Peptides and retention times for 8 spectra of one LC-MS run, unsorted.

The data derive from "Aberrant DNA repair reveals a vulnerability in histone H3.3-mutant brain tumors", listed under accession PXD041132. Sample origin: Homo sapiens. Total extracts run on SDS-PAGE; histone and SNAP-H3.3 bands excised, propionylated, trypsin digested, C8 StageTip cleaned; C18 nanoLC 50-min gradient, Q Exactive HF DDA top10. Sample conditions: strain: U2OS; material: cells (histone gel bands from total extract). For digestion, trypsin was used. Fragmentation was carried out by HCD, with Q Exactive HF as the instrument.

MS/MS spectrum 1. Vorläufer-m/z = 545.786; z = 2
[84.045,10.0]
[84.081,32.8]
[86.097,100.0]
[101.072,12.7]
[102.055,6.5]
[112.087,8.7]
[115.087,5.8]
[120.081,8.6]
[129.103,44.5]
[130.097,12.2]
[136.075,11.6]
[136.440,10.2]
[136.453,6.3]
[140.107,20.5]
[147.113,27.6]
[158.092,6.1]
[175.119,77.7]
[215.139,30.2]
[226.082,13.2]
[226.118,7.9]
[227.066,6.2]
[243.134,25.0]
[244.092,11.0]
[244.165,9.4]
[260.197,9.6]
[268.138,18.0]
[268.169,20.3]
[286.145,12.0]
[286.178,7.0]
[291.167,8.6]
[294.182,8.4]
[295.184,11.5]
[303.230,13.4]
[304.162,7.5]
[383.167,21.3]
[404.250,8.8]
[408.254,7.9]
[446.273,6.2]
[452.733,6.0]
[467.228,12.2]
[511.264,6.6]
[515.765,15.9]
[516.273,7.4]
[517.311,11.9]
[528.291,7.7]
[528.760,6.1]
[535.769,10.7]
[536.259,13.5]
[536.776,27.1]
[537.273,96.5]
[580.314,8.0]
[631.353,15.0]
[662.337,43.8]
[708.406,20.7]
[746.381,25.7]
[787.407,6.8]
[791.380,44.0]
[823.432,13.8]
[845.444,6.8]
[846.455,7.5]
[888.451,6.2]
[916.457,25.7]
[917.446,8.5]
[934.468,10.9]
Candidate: (pyro)-QRDKLYER, firm
Interpreted peaks: 175.119 -> y1; 304.162 -> y2; 467.228 -> y3; 580.314 -> y4; 708.406 -> y5; 823.432 -> y6; 268.138 -> b2; 383.167 -> b3; 511.264 -> b4; 787.407 -> b6; 916.457 -> b7; 158.092 -> y1-17; 84.045 -> a1; 536.776 -> prec-18(2+); 537.273 -> prec-17(2+); 84.081 -> immonium K-17; 86.097 -> immonium L/I; 101.072 -> immonium Q; 102.055 -> immonium E; 112.087 -> immonium R-17; 136.075 -> immonium Y
Probably co-isolated: QDVDNASLAR/2 at m/z 544.77, with 244.092 -> b2; 446.273 -> y4; 517.311 -> y5; 631.353 -> y6; 746.381 -> y7; 845.444 -> y8
RT: 31.8 min

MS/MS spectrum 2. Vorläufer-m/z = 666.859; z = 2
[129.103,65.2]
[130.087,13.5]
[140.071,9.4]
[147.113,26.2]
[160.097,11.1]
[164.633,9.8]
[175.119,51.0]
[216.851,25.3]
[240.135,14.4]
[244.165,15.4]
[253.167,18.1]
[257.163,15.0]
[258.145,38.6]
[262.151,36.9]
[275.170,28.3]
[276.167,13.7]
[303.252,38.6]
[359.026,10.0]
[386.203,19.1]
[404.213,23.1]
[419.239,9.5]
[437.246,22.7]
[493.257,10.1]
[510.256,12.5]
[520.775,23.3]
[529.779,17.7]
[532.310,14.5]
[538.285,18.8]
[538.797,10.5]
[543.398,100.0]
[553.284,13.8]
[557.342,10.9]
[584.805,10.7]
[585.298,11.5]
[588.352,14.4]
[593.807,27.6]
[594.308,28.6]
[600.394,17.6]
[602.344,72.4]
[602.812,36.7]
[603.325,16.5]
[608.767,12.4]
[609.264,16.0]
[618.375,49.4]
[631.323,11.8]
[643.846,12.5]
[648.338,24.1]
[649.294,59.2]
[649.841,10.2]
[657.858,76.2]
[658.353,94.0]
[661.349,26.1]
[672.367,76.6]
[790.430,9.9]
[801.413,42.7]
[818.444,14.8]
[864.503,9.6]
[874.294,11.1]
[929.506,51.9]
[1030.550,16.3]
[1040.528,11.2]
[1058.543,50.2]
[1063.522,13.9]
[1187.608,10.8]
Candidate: IRSTVDEKEQK, firm
Interpreted peaks: 147.113 -> y1; 275.170 -> y2; 404.213 -> y3; 532.310 -> y4; 661.349 -> y5; 1063.522 -> y9; 557.342 -> b5; 672.367 -> b6; 801.413 -> b7; 929.506 -> b8; 1058.543 -> b9; 529.779 -> b9(2+); 593.807 -> b10(2+); 129.103 -> y1-18; 130.087 -> y1-17; 257.163 -> y2-18; 258.145 -> y2-17; 386.203 -> y3-18; 253.167 -> b2-17; 1040.528 -> b9-18; 520.775 -> b9-18(2+); 584.805 -> b10-18(2+); 585.298 -> b10-17(2+); 1030.550 -> a9; 657.858 -> prec-18(2+); 658.353 -> prec-17(2+); 594.308 -> b10(2+) 13C
RT: 25.6 min

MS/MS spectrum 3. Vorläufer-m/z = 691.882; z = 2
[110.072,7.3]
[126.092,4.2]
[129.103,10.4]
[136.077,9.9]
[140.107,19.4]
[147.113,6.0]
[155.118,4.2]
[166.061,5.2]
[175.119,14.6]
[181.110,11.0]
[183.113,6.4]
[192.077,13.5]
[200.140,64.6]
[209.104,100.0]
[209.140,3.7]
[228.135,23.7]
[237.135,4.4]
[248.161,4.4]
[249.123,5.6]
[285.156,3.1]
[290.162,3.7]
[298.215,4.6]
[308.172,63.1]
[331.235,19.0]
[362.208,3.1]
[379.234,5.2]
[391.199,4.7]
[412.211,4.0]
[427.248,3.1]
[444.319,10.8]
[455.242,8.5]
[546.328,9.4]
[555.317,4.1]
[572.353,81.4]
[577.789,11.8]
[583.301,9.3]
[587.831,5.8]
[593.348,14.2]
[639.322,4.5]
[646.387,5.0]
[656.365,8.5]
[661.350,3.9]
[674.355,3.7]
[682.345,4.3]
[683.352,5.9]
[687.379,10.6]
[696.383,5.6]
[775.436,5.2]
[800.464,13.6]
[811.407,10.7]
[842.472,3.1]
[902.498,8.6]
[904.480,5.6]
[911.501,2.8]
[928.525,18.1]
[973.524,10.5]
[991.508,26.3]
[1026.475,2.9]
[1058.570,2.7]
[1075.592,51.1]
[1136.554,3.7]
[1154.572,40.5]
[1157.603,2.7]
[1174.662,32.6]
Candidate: AHVFQIDPATKR, firm
Interpreted peaks: 175.119 -> y1; 572.353 -> y5; 687.379 -> y6; 800.464 -> y7; 928.525 -> y8; 1075.592 -> y9; 1174.662 -> y10; 587.831 -> y10(2+); 656.365 -> y11(2+); 209.104 -> b2; 308.172 -> b3; 455.242 -> b4; 583.301 -> b5; 696.383 -> b6; 811.407 -> b7; 911.501 -> y8-17; 1058.570 -> y9-17; 290.162 -> b3-18; 181.110 -> a2; 427.248 -> a4; 209.140 -> int. HV-28; 237.135 -> int. HV; 110.072 -> immonium H
RT: 40.4 min

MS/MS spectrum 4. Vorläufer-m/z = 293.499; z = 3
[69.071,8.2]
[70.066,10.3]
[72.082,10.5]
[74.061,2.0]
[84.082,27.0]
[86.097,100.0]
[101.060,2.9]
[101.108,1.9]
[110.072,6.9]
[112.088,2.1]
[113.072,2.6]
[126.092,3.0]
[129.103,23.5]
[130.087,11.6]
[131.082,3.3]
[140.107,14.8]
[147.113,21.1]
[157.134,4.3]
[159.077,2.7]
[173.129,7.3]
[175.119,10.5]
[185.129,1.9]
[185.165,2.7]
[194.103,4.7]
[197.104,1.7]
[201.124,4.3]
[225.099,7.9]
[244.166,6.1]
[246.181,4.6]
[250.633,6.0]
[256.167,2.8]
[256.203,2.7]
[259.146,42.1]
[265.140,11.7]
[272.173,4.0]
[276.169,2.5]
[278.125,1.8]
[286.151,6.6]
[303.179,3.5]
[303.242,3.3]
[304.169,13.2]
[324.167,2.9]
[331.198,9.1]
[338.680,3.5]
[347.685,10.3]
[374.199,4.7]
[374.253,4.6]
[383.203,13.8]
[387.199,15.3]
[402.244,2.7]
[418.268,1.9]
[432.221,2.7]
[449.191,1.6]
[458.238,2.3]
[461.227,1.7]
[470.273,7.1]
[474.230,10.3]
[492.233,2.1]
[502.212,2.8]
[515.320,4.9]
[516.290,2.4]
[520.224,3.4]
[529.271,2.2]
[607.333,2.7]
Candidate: IASHSHVK, firm
Interpreted peaks: 147.113 -> y1; 74.061 -> y1(2+); 246.181 -> y2; 470.273 -> y4; 607.333 -> y5; 304.169 -> y5(2+); 347.685 -> y6(2+); 383.203 -> y7(2+); 185.129 -> b2; 129.103 -> y1-18; 130.087 -> y1-17; 338.680 -> y6-18(2+); 374.199 -> y7-18(2+); 157.134 -> a2; 244.166 -> a3; 131.082 -> int. AS-28; 159.077 -> int. AS; 197.104 -> int. SH-28; 225.099 -> int. SH; 324.167 -> int. SHV; 449.191 -> int. SHSH; 461.227 -> int. HSHV; 72.082 -> immonium V; 84.082 -> immonium K-17; 86.097 -> immonium L/I; 101.108 -> immonium K; 110.072 -> immonium H
RT: 23.6 min

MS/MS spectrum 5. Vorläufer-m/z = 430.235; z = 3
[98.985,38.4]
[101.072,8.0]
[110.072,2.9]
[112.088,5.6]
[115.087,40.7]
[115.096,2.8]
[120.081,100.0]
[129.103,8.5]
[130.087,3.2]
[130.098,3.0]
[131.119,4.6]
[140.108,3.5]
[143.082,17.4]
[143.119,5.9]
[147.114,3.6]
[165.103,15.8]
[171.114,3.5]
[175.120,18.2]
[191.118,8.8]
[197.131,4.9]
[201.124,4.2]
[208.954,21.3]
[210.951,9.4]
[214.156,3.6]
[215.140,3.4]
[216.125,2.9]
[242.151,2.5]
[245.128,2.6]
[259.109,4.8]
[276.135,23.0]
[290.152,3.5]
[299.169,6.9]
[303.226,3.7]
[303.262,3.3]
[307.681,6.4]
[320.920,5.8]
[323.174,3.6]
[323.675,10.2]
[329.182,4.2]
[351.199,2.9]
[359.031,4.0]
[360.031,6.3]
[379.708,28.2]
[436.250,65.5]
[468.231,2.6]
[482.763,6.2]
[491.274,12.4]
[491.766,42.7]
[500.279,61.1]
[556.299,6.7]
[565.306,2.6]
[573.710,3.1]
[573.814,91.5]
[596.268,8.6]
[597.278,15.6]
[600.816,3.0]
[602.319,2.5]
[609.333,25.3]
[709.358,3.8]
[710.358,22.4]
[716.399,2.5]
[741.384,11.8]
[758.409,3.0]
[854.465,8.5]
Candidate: AAFQLGSPWRR, firm
Interpreted peaks: 175.120 -> y1; 307.681 -> y4(2+); 351.199 -> y5(2+); 758.409 -> y6; 379.708 -> y6(2+); 436.250 -> y7(2+); 500.279 -> y8(2+); 573.814 -> y9(2+); 609.333 -> y10(2+); 143.082 -> b2; 290.152 -> b3; 299.169 -> y4-17(2+); 741.384 -> y6-17; 854.465 -> y7-17; 491.274 -> y8-18(2+); 491.766 -> y8-17(2+); 565.306 -> y9-17(2+); 600.816 -> y10-17(2+); 115.087 -> a2; 143.119 -> int. LG-28; 171.114 -> int. LG; 214.156 -> int. QL-28; 242.151 -> int. QL; 276.135 -> int. FQ; 101.072 -> immonium Q; 112.088 -> immonium R-17; 120.081 -> immonium F
RT: 50.7 min

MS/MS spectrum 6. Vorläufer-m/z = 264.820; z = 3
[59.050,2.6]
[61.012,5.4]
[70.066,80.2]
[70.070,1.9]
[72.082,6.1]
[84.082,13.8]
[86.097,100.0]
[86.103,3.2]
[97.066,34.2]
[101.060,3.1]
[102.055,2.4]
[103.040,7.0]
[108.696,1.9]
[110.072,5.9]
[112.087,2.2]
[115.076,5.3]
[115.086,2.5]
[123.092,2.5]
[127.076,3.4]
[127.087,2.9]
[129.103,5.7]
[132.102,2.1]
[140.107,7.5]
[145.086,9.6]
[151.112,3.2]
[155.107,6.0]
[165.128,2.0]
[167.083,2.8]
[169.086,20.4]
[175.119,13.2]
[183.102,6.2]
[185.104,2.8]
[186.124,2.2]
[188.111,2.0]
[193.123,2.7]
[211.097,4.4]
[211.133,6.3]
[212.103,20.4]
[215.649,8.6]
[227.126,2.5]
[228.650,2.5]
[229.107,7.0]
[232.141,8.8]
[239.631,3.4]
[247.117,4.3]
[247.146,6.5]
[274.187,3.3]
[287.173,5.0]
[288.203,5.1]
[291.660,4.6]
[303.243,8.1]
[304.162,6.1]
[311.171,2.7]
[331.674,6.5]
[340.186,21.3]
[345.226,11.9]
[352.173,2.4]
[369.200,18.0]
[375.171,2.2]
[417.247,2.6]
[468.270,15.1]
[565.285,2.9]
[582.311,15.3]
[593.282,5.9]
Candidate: LPNVHGR, firm
Interpreted peaks: 175.119 -> y1; 232.141 -> y2; 369.200 -> y3; 185.104 -> y3(2+); 468.270 -> y4; 582.311 -> y5; 291.660 -> y5(2+); 340.186 -> y6(2+); 227.126 -> y6(3+); 352.173 -> y3-17; 565.285 -> y5-17; 331.674 -> y6-17(2+); 212.103 -> int. PN; 311.171 -> int. PNV; 70.066 -> immonium P; 72.082 -> immonium V; 86.097 -> immonium L/I; 110.072 -> immonium H; 112.087 -> immonium R-17
RT: 29.8 min

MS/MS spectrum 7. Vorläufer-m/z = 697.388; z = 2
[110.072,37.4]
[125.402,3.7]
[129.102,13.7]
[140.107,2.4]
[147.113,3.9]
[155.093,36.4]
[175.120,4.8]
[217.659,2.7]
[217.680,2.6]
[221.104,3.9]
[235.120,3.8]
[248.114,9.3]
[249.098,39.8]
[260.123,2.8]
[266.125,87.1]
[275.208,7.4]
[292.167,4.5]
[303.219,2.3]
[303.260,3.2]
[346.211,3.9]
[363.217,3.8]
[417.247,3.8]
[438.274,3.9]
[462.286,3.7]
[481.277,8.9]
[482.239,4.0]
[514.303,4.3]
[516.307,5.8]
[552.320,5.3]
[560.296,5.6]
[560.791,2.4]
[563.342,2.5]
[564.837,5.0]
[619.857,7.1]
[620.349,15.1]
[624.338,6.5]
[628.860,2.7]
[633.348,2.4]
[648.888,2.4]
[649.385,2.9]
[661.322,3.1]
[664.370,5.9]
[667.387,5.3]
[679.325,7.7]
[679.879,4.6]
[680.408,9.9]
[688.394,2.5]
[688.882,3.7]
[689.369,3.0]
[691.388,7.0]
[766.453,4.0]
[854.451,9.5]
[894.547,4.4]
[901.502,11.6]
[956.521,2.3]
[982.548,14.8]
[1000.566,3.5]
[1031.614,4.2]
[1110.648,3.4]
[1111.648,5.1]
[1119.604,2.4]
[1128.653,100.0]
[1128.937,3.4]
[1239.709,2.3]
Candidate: HQPHKVTQYKK, firm
Interpreted peaks: 147.113 -> y1; 275.208 -> y2; 438.274 -> y3; 667.387 -> y5; 766.453 -> y6; 894.547 -> y7; 1031.614 -> y8; 516.307 -> y8(2+); 1128.653 -> y9; 564.837 -> y9(2+); 628.860 -> y10(2+); 266.125 -> b2; 956.521 -> b8; 560.296 -> b9(2+); 624.338 -> b10(2+); 129.102 -> y1-18; 1110.648 -> y9-18; 1111.648 -> y9-17; 1239.709 -> y10-17; 619.857 -> y10-18(2+); 620.349 -> y10-17(2+); 248.114 -> b2-18; 249.098 -> b2-17; 482.239 -> b4-18; 688.394 -> prec-18(2+); 688.882 -> prec-17(2+); 235.120 -> int. PH; 292.167 -> int. YK; 363.217 -> int. PHK; 462.286 -> int. PHKV; 110.072 -> immonium H
RT: 24.8 min

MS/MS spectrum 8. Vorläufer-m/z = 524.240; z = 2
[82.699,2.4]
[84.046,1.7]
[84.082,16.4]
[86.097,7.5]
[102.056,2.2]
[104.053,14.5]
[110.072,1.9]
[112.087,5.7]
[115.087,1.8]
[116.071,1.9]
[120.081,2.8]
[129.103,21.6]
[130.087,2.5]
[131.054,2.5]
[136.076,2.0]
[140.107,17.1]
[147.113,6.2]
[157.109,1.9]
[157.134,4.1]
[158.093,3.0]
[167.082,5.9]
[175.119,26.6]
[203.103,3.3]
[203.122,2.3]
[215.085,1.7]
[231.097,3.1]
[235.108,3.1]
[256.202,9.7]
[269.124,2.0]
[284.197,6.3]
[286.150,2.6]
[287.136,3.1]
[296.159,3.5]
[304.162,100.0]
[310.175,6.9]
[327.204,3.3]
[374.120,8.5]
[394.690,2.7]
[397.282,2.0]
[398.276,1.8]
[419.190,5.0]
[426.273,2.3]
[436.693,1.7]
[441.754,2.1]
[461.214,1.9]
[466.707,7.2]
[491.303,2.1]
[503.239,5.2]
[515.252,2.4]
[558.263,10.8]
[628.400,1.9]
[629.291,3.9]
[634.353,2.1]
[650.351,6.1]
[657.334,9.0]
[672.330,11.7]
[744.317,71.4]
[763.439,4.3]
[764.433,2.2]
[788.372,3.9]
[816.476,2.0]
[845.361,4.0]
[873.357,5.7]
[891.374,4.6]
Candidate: (pyro)-QMMVRDER, good
Interpreted peaks: 175.119 -> y1; 304.162 -> y2; 419.190 -> y3; 374.120 -> b3; 629.291 -> b5; 744.317 -> b6; 873.357 -> b7; 157.109 -> y1-18; 158.093 -> y1-17; 286.150 -> y2-18; 287.136 -> y2-17; 558.263 -> y4-17; 657.334 -> y5-17; 788.372 -> y6-17; 394.690 -> y6-17(2+); 84.046 -> a1; 215.085 -> a2; 845.361 -> a7; 102.056 -> immonium E; 104.053 -> immonium M; 112.087 -> immonium R-17
RT: 37.0 min